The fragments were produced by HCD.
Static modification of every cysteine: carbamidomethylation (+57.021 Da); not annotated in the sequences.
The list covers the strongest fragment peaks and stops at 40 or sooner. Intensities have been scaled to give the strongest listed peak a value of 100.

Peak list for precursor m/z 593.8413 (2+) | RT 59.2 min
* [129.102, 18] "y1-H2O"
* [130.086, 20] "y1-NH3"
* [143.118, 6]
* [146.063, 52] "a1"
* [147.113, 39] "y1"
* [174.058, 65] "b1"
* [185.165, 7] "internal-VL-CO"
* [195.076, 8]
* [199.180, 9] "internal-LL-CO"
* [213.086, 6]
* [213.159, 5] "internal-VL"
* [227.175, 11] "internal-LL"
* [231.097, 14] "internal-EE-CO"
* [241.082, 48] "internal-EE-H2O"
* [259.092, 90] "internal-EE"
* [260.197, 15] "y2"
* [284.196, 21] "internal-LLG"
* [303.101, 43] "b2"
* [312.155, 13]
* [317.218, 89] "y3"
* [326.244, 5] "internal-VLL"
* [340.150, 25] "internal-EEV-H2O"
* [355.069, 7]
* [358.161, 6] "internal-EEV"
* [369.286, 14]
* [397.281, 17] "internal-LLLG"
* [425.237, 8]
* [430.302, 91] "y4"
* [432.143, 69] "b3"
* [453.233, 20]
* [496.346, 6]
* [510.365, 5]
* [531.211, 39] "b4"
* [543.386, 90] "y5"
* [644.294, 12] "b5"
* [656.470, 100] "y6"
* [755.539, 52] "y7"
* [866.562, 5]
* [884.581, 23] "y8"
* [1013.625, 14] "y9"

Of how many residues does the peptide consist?
It contains 10 residues.

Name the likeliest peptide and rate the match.
(+42.01)-MEEVLLLGLK [firm, 99%]

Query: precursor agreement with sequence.
The calculated value is m/z 593.8412, and the resulting error is +0.1 ppm.